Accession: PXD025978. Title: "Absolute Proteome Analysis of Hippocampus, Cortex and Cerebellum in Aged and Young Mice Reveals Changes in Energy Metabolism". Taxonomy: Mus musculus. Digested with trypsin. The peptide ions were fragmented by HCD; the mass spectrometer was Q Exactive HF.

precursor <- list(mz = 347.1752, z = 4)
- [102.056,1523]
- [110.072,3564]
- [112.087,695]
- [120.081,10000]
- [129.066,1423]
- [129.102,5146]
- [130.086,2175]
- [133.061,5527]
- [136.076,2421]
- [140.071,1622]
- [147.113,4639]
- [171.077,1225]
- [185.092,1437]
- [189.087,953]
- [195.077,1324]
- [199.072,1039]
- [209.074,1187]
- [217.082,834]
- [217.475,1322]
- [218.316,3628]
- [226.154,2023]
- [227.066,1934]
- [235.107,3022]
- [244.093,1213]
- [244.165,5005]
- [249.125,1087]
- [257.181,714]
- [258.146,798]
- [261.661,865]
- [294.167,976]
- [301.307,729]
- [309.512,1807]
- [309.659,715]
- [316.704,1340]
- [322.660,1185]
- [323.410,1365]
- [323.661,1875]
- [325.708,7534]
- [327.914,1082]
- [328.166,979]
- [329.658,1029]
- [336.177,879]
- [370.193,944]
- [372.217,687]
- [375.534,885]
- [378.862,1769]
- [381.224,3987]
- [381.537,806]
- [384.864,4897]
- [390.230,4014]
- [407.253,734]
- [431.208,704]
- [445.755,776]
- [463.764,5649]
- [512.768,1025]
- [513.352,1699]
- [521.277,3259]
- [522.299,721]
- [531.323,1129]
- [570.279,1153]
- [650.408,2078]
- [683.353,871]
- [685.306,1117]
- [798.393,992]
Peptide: DQTDFEHRIPK
Estimated probability: 0.99
Other contenders: none close
Modified residues: none; Chemical formula: C60H92N18O20; Error: -1.3 ppm; Intensity explained: 60%; Bond coverage: 8 of 10; Protein match: ATP-dependent 6-phosphofructokinase, muscle type (Pfkm, P47857); Location: 728-738; Stretches of unproven order: D1-Q2, R8-I9
Peak assignments:
| m/z | ion |
|---|---|
| 102.056 | Imm-E |
| 110.072 | Imm-H |
| 112.087 | Imm-R-NH3 |
| 120.081 | Imm-F |
| 129.102 | y1-H2O |
| 130.086 | y1-NH3 |
| 147.113 | y1 |
| 189.087 | internal TD-CO |
| 199.072 | internal TD-H2O |
| 217.082 | internal TD |
| 217.475 | y5+++ |
| 226.154 | y2-H2O |
| 227.066 | b2-NH3 |
| 244.093 | b2 |
| 244.165 | y2 |
| 257.181 | y4++ |
| 294.167 | internal HR |
| 309.512 | y7+++ |
| 325.708 | y5++ |
| 381.224 | y6-H2O++ |
| 381.537 | y9+++ |
| 390.230 | y6++ |
| 407.253 | internal HRI |
| 463.764 | y7++ |
| 512.768 | y8-NH3++ |
| 513.352 | y4 |
| 521.277 | y8++ |
| 570.279 | internal FEHR |
| 650.408 | y5 |